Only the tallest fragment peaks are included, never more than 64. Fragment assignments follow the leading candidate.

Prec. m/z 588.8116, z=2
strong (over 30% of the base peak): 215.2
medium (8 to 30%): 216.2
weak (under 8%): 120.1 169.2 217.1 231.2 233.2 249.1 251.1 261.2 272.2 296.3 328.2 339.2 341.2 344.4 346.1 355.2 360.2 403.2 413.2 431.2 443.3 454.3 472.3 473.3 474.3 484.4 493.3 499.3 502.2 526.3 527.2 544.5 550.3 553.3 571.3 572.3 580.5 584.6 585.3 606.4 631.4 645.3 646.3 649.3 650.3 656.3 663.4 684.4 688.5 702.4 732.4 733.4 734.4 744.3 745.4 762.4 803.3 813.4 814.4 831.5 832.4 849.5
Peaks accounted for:
- imm(F), 120.1
- y2+, 215.2
- a2+, 233.2
- b2+, 261.2
- y6-H2O+, 553.3
- y6+, 571.3
- y6+ M+1, 572.3
- b5+, 606.4
- b7-H2O+, 744.3
- b7-H2O+ M+1, 745.4
- b8-H2O+, 831.5
- b8-H2O+ M+1, 832.4
Candidate: IFTEDGVSIPV (high)
Modified residues: none
Theoretical neutral mass: 1175.6074 Da
Mass error: +1.1 ppm
Measured neutral mass: 1175.609 Da

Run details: Enzyme: trypsin. Setup: Orbitrap Fusion, HCD. Expect fragment mass errors of up to 0.5 m/z.